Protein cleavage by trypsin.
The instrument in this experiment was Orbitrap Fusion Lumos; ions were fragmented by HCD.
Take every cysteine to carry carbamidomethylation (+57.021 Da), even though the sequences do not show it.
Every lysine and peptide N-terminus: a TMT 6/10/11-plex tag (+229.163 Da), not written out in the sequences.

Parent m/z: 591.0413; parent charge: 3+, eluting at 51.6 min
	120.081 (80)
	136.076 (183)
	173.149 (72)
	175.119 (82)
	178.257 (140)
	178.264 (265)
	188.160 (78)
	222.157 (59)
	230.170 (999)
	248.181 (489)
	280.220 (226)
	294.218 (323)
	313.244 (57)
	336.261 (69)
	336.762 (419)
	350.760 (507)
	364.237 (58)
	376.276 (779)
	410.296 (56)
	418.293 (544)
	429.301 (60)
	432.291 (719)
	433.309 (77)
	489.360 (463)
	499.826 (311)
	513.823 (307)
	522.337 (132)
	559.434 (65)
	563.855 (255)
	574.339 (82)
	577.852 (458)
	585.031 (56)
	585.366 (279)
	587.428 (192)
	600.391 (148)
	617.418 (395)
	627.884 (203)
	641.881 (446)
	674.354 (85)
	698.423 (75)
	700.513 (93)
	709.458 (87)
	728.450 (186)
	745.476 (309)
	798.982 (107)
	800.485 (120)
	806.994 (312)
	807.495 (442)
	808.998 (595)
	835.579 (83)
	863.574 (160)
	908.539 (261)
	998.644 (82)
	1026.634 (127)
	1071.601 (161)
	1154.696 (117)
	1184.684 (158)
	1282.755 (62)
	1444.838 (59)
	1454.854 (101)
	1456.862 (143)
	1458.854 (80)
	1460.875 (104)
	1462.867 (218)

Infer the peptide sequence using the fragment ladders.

Precursor at m/z 591.0413 and 3+, hence neutral mass 1770.102 Da.

y series | from C-terminus | start H2O + H+ (19.018):
y1 376.276: +357.258 = K(+229.16)
y2 489.360: +113.084 = L/I
y3 617.418: +128.058 = Q
y4 745.476: +128.058 = Q
y5 908.539: +163.063 = Y
y6 1071.601: +163.062 = Y
y7 1184.684: +113.083 = L/I
Remainder from the last y ion to MH+: 586.43 = K(+229.16) with the terminal +229.16

b series from the N-terminal end, starting value H+ (1.007):
b1 587.428: +586.421 = K(+229.16) with the terminal +229.16
b2 700.513: +113.085 = L/I
b3 863.574: +163.061 = Y
b4 1026.634: +163.060 = Y
b5 1154.696: +128.062 = Q
b6 1282.755: +128.059 = Q
Step from the final b ion to the whole peptide (MH+ - H2O): 470.34 = a gap that fits K(+229.16) + L/I (order open)

The peptide comes out as KLYYQQLK, calculated mass 1770.101 Da. The mass differences alone cannot distinguish L from I.

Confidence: confident, 99%
What each peak is:
* 230.170 = cleaved tag
* 376.276 = y(1)
* 432.291 = b(3)²⁺
* 350.760 = b(2)²⁺
* 489.360 = y(2)
* 577.852 = b(5)²⁺
* 641.881 = b(6)²⁺
* 617.418 = y(3)
* 294.218 = b(1)²⁺
* 745.476 = y(4)
* 513.823 = b(4)²⁺
* 585.366 = prec-NH3³⁺
* 908.539 = y(5)
* 587.428 = b(1)
* 728.450 = y(4)-NH3
* 136.076 = immonium Y
* 1071.601 = y(6)
* 863.574 = b(3)
* 1184.684 = y(7)
* 600.391 = y(3)-NH3
* 1026.634 = b(4)
* 1154.696 = b(5)
* 700.513 = b(2)
* 835.579 = a(3)
* 998.644 = a(4)
* 698.423 = b(7)²⁺
* 559.434 = a(1)
* 1282.755 = b(6)